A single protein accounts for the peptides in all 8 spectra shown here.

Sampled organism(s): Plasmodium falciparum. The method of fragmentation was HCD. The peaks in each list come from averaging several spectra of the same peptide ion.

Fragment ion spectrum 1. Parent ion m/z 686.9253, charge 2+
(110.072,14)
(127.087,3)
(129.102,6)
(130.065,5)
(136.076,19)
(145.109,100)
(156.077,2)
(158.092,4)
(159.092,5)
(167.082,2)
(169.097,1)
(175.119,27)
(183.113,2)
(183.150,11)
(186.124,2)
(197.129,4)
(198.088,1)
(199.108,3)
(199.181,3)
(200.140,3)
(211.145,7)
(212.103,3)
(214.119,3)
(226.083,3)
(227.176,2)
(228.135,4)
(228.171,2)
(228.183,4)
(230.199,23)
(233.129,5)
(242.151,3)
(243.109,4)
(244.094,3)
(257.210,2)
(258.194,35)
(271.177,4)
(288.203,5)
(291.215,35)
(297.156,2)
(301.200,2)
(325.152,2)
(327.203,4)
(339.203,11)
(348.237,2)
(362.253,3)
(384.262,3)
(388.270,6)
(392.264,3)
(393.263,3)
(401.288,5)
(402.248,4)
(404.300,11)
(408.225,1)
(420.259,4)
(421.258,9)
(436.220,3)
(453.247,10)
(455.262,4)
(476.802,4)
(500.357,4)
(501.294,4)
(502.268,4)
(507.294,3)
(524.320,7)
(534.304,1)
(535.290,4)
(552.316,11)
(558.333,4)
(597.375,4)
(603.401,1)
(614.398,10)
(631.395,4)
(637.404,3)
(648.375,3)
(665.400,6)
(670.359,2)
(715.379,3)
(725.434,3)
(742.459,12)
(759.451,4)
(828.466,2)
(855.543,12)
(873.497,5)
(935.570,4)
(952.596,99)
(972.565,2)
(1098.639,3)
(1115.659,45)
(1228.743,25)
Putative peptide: (itraq4)-IYPLQNVLIR - 0.99
Fragment annotation:
* 175.119 = y1
* 288.203 = y2
* 401.288 = y3
* 500.357 = y4
* 614.398 = y5
* 742.459 = y6
* 855.543 = y7
* 952.596 = y8
* 476.802 = y8++
* 1115.659 = y9
* 558.333 = y9++
* 258.194 = b1
* 421.258 = b2
* 631.395 = b4
* 759.451 = b5
* 873.497 = b6
* 972.565 = b7
* 158.092 = y1-NH3
* 271.177 = y2-NH3
* 384.262 = y3-NH3
* 597.375 = y5-NH3
* 725.434 = y6-NH3
* 935.570 = y8-NH3
* 1098.639 = y9-NH3
* 230.199 = a1
* 393.263 = a2
* 603.401 = a4
* 183.150 = PL-CO internal
* 186.124 = NV-CO internal
* 199.181 = LI-CO internal
* 211.145 = PL internal
* 214.119 = NV internal
* 227.176 = LI internal
* 242.151 = LQ internal
* 243.109 = QN internal
* 327.203 = NVL internal
* 339.203 = PLQ internal
* 453.247 = PLQN internal
* 455.262 = LQNV internal
* 502.268 = YPLQ internal
* 552.316 = PLQNV internal
* 665.400 = PLQNVL internal
* 136.076 = immonium Y
* 145.109 = intact tag

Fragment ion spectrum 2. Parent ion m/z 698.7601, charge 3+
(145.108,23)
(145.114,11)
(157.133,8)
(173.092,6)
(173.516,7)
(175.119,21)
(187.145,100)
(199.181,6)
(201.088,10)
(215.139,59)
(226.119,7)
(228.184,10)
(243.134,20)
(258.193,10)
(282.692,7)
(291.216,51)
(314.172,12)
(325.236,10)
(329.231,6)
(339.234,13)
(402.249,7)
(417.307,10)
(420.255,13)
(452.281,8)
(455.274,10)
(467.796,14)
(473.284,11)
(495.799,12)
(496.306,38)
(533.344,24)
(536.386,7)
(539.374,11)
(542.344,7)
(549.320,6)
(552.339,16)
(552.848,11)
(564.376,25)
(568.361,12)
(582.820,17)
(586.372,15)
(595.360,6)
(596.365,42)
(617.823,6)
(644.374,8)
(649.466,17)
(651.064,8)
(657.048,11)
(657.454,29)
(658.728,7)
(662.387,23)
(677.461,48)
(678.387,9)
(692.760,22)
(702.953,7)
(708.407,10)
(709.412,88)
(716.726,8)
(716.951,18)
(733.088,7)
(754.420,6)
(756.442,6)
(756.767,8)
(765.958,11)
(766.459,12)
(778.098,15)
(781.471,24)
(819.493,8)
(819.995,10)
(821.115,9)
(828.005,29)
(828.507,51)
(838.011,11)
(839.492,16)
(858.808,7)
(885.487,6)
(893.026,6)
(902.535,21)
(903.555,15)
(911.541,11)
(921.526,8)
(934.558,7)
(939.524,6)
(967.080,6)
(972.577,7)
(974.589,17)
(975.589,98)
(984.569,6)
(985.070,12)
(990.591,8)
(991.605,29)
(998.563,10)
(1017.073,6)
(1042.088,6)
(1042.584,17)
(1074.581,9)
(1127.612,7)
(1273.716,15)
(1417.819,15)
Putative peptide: (itraq4)-K(itraq4)FIPESIGK(itraq4)EIEK(itraq4) - 0.99
Fragment annotation:
* 291.216 = y1
* 420.255 = y2
* 533.344 = y3
* 662.387 = y4
* 467.796 = y5++
* 991.605 = y6
* 496.306 = y6++
* 552.848 = y7++
* 596.365 = y8++
* 1417.819 = y10
* 709.412 = y10++
* 473.284 = y10+++
* 765.958 = y11++
* 839.492 = y12++
* 417.307 = b1
* 564.376 = b2
* 282.692 = b2++
* 677.461 = b3
* 339.234 = b3++
* 903.555 = b5
* 452.281 = b5++
* 990.591 = b6
* 495.799 = b6++
* 552.339 = b7++
* 716.951 = b9++
* 781.471 = b10++
* 838.011 = b11++
* 902.535 = b12++
* 402.249 = y2-H2O
* 644.374 = y4-H2O
* 972.577 = b6-H2O
* 536.386 = a2
* 649.466 = a3
* 692.760 = p-H2O+++
* 215.139 = EI-CO internal
* 243.134 = EI internal
* 756.442 = PESIGK(itraq4) internal
* 145.108 = intact tag
* 766.459 = y11++ iso1

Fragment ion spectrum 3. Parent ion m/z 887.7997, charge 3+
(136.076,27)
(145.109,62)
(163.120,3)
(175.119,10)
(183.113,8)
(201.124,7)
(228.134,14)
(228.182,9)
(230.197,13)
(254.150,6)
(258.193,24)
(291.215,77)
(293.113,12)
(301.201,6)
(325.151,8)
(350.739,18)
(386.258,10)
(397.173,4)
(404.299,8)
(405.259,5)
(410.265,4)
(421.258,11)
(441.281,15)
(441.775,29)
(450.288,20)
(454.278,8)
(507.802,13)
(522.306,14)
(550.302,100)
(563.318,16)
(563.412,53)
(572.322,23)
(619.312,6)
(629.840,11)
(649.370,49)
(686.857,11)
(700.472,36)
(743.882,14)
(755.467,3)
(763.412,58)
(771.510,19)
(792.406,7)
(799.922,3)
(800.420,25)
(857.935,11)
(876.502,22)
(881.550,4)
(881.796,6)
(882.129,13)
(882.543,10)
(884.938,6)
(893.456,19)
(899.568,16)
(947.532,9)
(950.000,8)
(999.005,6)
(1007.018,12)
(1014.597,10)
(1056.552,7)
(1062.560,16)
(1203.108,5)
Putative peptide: (itraq4)-IYEVNLADLNNDEDQAHK(itraq4)K(itraq4) - 0.99
Fragment annotation:
* 291.215 = y1
* 563.412 = y2
* 700.472 = y3
* 350.739 = y3++
* 771.510 = y4
* 386.258 = y4++
* 899.568 = y5
* 450.288 = y5++
* 1014.597 = y6
* 507.802 = y6++
* 572.322 = y7++
* 629.840 = y8++
* 686.857 = y9++
* 743.882 = y10++
* 800.420 = y11++
* 857.935 = y12++
* 893.456 = y13++
* 950.000 = y14++
* 1007.018 = y15++
* 1056.552 = y16++
* 258.193 = b1
* 421.258 = b2
* 550.302 = b3
* 649.370 = b4
* 763.412 = b5
* 876.502 = b6
* 947.532 = b7
* 1062.560 = b8
* 882.543 = y5-NH3
* 441.775 = y5-NH3++
* 563.318 = y7-H2O++
* 884.938 = y13-NH3++
* 230.197 = a1
* 522.306 = a3
* 881.796 = p-H2O+++
* 882.129 = p-NH3+++
* 228.134 = NL internal
* 293.113 = YE internal
* 410.265 = HK(itraq4) internal
* 136.076 = immonium Y
* 145.109 = intact tag

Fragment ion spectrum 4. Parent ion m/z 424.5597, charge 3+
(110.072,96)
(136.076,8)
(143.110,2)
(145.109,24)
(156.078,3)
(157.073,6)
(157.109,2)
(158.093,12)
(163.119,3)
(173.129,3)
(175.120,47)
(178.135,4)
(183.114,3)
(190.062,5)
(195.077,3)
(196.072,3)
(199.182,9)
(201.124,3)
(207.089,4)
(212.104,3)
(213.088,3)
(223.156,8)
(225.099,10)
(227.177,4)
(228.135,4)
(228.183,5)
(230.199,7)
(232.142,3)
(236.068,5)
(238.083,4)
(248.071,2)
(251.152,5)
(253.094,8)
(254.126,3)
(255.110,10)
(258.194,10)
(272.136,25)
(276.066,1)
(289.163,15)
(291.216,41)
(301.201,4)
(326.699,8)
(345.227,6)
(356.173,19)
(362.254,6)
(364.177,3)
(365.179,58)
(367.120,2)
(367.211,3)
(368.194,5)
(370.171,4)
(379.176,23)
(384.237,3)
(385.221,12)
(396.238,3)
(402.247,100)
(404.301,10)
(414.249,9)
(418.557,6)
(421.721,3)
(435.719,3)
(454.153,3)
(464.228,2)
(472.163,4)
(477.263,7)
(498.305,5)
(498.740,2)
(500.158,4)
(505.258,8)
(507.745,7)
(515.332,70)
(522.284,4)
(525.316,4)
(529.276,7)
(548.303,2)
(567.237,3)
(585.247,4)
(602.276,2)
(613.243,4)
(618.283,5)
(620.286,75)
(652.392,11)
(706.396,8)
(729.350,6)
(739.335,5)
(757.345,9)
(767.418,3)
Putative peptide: (itraq4)-LSC(cam)DHIINR - 0.99
Fragment annotation:
* 175.120 = y1
* 289.163 = y2
* 402.247 = y3
* 515.332 = y4
* 652.392 = y5
* 326.699 = y5++
* 767.418 = y6
* 464.228 = y7++
* 507.745 = y8++
* 258.194 = b1
* 345.227 = b2
* 505.258 = b3
* 620.286 = b4
* 757.345 = b5
* 379.176 = b5++
* 435.719 = b6++
* 157.109 = y1-H2O
* 158.093 = y1-NH3
* 272.136 = y2-NH3
* 384.237 = y3-H2O
* 385.221 = y3-NH3
* 498.305 = y4-NH3
* 498.740 = y8-H2O++
* 602.276 = b4-H2O
* 739.335 = b5-H2O
* 370.171 = b5-H2O++
* 230.199 = a1
* 477.263 = a3
* 729.350 = a5
* 418.557 = p-H2O+++
* 199.182 = II-CO internal
* 223.156 = HI-CO internal
* 225.099 = DH-CO internal
* 227.177 = II internal
* 228.135 = IN internal
* 248.071 = SC(cam) internal
* 251.152 = HI internal
* 253.094 = DH internal
* 276.066 = C(cam)D internal
* 500.158 = SC(cam)DH internal
* 110.072 = immonium H
* 145.109 = intact tag

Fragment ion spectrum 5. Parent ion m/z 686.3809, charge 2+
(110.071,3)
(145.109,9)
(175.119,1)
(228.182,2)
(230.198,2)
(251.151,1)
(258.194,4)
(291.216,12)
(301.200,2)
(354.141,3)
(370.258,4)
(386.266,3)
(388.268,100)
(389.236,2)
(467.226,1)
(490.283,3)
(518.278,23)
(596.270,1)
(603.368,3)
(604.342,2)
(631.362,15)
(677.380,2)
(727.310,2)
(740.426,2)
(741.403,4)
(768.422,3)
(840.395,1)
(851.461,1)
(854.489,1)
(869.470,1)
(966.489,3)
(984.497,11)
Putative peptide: (itraq4)-LMELHTDPK(itraq4) - 0.99
Fragment annotation:
* 291.216 = y1
* 388.268 = y2
* 604.342 = y4
* 741.403 = y5
* 854.489 = y6
* 258.194 = b1
* 389.236 = b2
* 518.278 = b3
* 631.362 = b4
* 768.422 = b5
* 869.470 = b6
* 984.497 = b7
* 370.258 = y2-H2O
* 851.461 = b6-H2O
* 966.489 = b7-H2O
* 230.198 = a1
* 490.283 = a3
* 603.368 = a4
* 740.426 = a5
* 677.380 = p-H2O++
* 251.151 = LH internal
* 354.141 = HTD internal
* 467.226 = LHTD internal
* 110.071 = immonium H
* 145.109 = intact tag

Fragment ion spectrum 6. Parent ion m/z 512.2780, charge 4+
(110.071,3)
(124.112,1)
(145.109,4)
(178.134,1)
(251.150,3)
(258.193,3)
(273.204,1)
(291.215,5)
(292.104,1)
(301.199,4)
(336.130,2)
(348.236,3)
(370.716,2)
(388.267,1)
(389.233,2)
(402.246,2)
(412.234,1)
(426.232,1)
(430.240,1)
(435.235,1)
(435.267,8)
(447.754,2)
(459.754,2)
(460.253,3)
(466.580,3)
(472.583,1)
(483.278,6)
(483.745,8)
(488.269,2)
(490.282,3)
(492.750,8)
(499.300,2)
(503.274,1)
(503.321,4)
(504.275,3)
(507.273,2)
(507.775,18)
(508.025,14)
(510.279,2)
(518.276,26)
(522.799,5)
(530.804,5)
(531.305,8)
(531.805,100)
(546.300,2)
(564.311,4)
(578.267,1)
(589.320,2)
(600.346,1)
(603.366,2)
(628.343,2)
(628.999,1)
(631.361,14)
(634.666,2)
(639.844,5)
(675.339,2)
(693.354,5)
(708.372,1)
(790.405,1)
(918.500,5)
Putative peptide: (itraq4)-LMELHTDPK(itraq4)EESGK(itraq4) - 0.99
Fragment annotation:
* 291.215 = y1
* 348.236 = y2
* 435.267 = y3
* 564.311 = y4
* 693.354 = y5
* 483.278 = y6++
* 531.805 = y7++
* 589.320 = y8++
* 639.844 = y9++
* 708.372 = y10++
* 472.583 = y10+++
* 510.279 = y11+++
* 258.193 = b1
* 389.233 = b2
* 518.276 = b3
* 631.361 = b4
* 435.235 = b6++
* 492.750 = b7++
* 273.204 = y1-H2O
* 546.300 = y4-H2O
* 675.339 = y5-H2O
* 522.799 = y7-H2O++
* 426.232 = b6-H2O++
* 483.745 = b7-H2O++
* 490.282 = a3
* 603.366 = a4
* 507.775 = p-H2O++++
* 508.025 = p-NH3++++
* 251.150 = LH internal
* 402.246 = K(itraq4)E internal
* 499.300 = PK(itraq4)E internal
* 628.343 = PK(itraq4)EE internal
* 110.071 = immonium H
* 145.109 = intact tag

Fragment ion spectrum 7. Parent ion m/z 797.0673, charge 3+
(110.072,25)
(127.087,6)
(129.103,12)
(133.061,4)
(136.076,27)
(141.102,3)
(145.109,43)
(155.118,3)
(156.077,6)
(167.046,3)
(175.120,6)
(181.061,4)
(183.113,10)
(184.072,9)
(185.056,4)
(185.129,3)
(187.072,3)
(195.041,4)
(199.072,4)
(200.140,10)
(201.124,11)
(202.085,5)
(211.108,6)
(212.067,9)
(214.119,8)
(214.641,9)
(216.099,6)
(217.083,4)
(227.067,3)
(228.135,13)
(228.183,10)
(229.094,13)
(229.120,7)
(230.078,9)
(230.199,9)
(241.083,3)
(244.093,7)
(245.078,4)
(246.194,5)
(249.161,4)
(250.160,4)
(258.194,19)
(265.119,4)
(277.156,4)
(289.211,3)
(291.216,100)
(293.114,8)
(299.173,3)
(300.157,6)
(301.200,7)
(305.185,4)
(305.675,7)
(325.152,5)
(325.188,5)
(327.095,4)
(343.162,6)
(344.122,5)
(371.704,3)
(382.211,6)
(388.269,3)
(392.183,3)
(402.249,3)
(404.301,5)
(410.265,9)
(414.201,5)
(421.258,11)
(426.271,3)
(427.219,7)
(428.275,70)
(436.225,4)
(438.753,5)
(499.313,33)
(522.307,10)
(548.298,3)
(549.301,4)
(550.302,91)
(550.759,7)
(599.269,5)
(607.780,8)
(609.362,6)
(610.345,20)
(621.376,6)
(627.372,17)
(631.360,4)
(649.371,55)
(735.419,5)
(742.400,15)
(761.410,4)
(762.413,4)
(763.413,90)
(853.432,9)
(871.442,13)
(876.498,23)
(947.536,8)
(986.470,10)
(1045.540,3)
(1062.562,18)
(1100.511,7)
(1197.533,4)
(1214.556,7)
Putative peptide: (itraq4)-IYEVNLADLNNDEDQAHK(itraq4) - 0.99
Fragment annotation:
* 291.216 = y1
* 428.275 = y2
* 214.641 = y2++
* 499.313 = y3
* 250.160 = y3++
* 627.372 = y4
* 742.400 = y5
* 371.704 = y5++
* 871.442 = y6
* 436.225 = y6++
* 986.470 = y7
* 1100.511 = y8
* 550.759 = y8++
* 1214.556 = y9
* 607.780 = y9++
* 258.194 = b1
* 421.258 = b2
* 550.302 = b3
* 649.371 = b4
* 763.413 = b5
* 876.498 = b6
* 947.536 = b7
* 1062.562 = b8
* 410.265 = y2-H2O
* 609.362 = y4-H2O
* 610.345 = y4-NH3
* 305.675 = y4-NH3++
* 853.432 = y6-H2O
* 427.219 = y6-H2O++
* 1197.533 = y9-NH3
* 599.269 = y9-NH3++
* 631.360 = b4-H2O
* 1045.540 = b8-NH3
* 230.199 = a1
* 522.307 = a3
* 621.376 = a4
* 735.419 = a5
* 185.129 = LA internal
* 187.072 = AD internal
* 200.140 = NL-CO internal
* 201.124 = EV-CO internal
* 202.085 = ND-CO internal
* 211.108 = EV-H2O internal
* 214.119 = VN internal
* 216.099 = DQ-CO internal
* 217.083 = DE-CO internal
* 227.067 = DE-H2O internal
* 228.135 = NL internal
* 229.094 = NN internal
* 229.120 = EV internal
* 230.078 = ND internal
* 244.093 = DQ internal
* 245.078 = DE internal
* 265.119 = YE-CO internal
* 293.114 = YE internal
* 299.173 = NLA internal
* 300.157 = LAD internal
* 325.152 = EVN-H2O internal
* 343.162 = EVN internal
* 344.122 = NND internal
* 392.183 = YEV internal
* 414.201 = NLAD internal
* 110.072 = immonium H
* 136.076 = immonium Y
* 145.109 = intact tag

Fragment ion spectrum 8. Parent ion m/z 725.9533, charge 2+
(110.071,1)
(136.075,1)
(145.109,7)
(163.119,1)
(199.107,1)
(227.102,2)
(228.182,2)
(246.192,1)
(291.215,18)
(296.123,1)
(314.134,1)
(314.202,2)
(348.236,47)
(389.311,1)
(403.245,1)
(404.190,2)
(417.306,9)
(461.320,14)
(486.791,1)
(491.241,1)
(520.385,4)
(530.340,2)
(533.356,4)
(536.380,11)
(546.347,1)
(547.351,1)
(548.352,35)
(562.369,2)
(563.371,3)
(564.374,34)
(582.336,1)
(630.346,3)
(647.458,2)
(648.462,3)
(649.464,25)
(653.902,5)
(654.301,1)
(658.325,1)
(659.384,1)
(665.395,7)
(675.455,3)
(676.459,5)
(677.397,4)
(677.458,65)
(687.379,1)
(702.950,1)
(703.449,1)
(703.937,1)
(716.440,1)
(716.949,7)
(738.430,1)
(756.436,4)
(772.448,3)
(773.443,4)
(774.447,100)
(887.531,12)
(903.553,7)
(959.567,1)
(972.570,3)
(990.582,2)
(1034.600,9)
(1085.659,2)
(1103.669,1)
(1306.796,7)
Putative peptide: (itraq4)-K(itraq4)FIPESIGK(itraq4) - 0.99
Fragment annotation:
* 291.215 = y1
* 348.236 = y2
* 461.320 = y3
* 548.352 = y4
* 677.397 = y5
* 774.447 = y6
* 887.531 = y7
* 1034.600 = y8
* 417.306 = b1
* 564.374 = b2
* 677.458 = b3
* 903.553 = b5
* 990.582 = b6
* 1103.669 = b7
* 530.340 = y4-H2O
* 659.384 = y5-H2O
* 756.436 = y6-H2O
* 547.351 = b2-NH3
* 972.570 = b6-H2O
* 486.791 = b6-H2O++
* 1085.659 = b7-H2O
* 389.311 = a1
* 536.380 = a2
* 649.464 = a3
* 716.949 = p-H2O++
* 199.107 = PE-CO internal
* 227.102 = PE internal
* 296.123 = PES-H2O internal
* 314.134 = PES internal
* 145.109 = intact tag

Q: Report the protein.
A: Small ribosomal subunit protein eS1 (RPS3A, O97313).

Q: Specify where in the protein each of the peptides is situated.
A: IYEVNLADLNNDEDQAHK (65-82), IYEVNLADLNNDEDQAHKK (65-83), LSCDHIINR (86-94), KFIPESIGK (187-195), KFIPESIGKEIEK (187-199), IYPLQNVLIR (204-213), LMELHTDPK (228-236), LMELHTDPKEESGK (228-241).

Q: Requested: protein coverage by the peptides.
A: 65 of 262 residues; coverage 25%.